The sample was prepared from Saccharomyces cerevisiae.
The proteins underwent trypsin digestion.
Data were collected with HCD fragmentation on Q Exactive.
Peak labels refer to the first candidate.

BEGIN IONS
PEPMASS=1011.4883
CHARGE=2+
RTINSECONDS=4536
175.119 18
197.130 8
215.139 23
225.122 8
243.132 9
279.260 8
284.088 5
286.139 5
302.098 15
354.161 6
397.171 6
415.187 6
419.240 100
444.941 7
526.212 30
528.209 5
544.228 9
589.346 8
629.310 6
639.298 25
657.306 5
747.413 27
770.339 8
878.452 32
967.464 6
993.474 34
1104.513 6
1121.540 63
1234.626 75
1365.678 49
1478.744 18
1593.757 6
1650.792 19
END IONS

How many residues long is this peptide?
18 residues long.

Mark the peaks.
175.12 is y1; 215.14 is a2; 225.12 is b2-H2O; 243.13 is b2; 284.09 is internal EGD-H2O; 286.14 is internal GDL; 302.10 is internal EGD; 354.16 is b3-H2O; 419.24 is y3; 526.21 is b5-H2O; 544.23 is b5; 589.35 is y5; 629.31 is a6; 639.30 is b6-H2O; 657.31 is b6; 747.41 is y7; 770.34 is b7-H2O; 878.45 is y8; 993.47 is y9; 1104.51 is y10-NH3; 1121.54 is y10; 1234.63 is y11; 1365.68 is y12; 1478.74 is y13; 1593.76 is y14; 1650.79 is y15

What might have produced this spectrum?
ELEGDLMLQDMGTGIPFR
Confidence in the match: 0.99

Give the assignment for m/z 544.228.
Assignment for m/z 544.228: b5, i.e. the first 5 residues (ELEGD), charge 1+.

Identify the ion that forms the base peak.
m/z 419.240 is due to y3, that is, the last 3 residues (PFR), charge 1+.

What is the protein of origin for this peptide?
18S rRNA (guanine(1575)-N(7))-methyltransferase (BUD23, P25627), residues 90 to 107.